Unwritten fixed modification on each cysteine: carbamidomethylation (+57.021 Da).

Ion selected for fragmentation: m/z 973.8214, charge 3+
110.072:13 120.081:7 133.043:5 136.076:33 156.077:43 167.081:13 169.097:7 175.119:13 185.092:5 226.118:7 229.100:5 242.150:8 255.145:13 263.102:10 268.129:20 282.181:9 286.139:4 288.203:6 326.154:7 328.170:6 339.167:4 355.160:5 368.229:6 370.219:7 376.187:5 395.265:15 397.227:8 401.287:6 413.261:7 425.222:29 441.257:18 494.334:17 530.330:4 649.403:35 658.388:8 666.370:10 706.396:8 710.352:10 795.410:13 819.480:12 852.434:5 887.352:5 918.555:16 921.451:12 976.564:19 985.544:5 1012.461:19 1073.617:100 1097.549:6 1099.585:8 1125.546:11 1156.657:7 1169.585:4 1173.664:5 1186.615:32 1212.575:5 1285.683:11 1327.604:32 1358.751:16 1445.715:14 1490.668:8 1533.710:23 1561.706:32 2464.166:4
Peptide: RVNAPQEGCISDYAPSTPPMVPALLVH
Estimated probability: 99%
Modified residues: only the fixed ones
Elemental formula: C128H203N35O39S2
Matched intensity: 75%
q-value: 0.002
Source protein: Rac GTPase-activating protein 1 (LOC118269484, A0A9R0EK64)
Precursor neutral mass: 2918.442 Da
Cleavage: one end was not made by the enzyme
Order not shown by the fragments: R1-N3, P5-Q6, P15-T17, P19-V21, P22-L24
Interpreted peaks:
1073.62 y10
156.08 y1
649.40 y6
136.08 imm(Y)
1561.71 b14
1327.60 b12
425.22 internal PPMV
1533.71 a14
268.13 internal PST-H2O
1012.46 b9
976.56 y9
441.26 b4
494.33 internal PALLV
1358.75 y13
395.27 internal PALL
110.07 imm(H)
255.15 y2
167.08 internal PS-H2O
795.41 b7
1125.55 b10
666.37 b6
282.18 internal PAL
706.40 y14-H2O++
1490.67 b13
120.08 b2-NH3++
226.12 internal PQ
413.26 a4
169.10 internal AP
1156.66 y11-H2O
326.15 internal PPM
370.22 b3
368.23 y3
1097.55 a10
328.17 internal PMV
355.16 internal PQE
852.43 b8
229.10 internal PM
1212.58 b11
185.09 internal PS
133.04 imm(C(cam))
286.14 internal PST

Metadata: The study covers Spodoptera frugiperda and Trichoplusia ni. The sample: strain: Sf21; material: cells; extract: tryptic peptides, high pH reversed-phase prefractionated; method: MaxQuant Andromeda peak list, HCD FTMS. Cleaved with trypsin. The software merged each recognised isotope cluster into one peak at charge 1.